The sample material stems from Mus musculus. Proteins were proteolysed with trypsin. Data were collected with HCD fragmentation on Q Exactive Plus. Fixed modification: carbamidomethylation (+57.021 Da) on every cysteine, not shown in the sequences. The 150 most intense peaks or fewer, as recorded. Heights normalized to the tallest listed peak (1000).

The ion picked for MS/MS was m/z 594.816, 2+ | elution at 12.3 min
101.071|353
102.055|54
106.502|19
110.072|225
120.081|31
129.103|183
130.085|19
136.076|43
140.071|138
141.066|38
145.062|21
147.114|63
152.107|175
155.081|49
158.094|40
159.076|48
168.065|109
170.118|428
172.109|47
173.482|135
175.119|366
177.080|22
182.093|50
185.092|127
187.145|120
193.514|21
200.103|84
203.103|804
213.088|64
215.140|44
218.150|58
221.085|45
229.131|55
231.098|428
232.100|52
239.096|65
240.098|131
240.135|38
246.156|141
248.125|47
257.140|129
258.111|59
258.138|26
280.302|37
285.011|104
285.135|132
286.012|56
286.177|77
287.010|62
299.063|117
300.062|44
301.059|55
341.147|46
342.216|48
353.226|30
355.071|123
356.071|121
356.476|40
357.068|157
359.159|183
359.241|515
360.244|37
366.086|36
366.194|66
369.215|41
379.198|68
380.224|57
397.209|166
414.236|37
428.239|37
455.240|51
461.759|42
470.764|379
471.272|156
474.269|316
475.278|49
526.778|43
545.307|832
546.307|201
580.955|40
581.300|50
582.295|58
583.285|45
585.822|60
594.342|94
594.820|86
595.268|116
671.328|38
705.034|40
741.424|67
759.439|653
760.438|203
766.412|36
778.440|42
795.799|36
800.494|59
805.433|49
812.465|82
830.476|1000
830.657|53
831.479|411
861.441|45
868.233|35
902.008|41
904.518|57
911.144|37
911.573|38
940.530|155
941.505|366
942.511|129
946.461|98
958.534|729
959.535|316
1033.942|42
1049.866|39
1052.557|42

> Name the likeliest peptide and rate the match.
TEQAK[hydroxyisobutyryl]ADLAR
Confidence: 0.90

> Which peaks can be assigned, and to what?
Imm-Q 101.071; Imm-E 102.055; y1-NH3 158.094; internal QA-CO 172.109; y1 175.119; internal QA 200.103; a2 203.103; b2-H2O 213.088; y2-NH3 229.131; b2 231.098; b2 M+1 232.100; internal EQ-H2O 240.098; y2 246.156; internal EQ 258.111; internal AK[hydroxyisobutyryl] 286.177; b3-H2O 341.147; y3-NH3 342.216; b3 359.159; y3 359.241; y3 M+1 360.244; y6 2+ 380.224; internal QAK[hydroxyisobutyryl] 414.236; y8-H2O 2+ 470.764; y4 474.269; y5 545.307; y5 M+1 546.307; parent 2+ 594.820; y6-H2O 741.424; y6 759.439; y6 M+1 760.438; y7-H2O 812.465; y7 830.476; y7 M+1 831.479; y8-H2O 940.530; y8-NH3 941.505; y8-NH3 M+1 942.511; y8 958.534; y8 M+1 959.535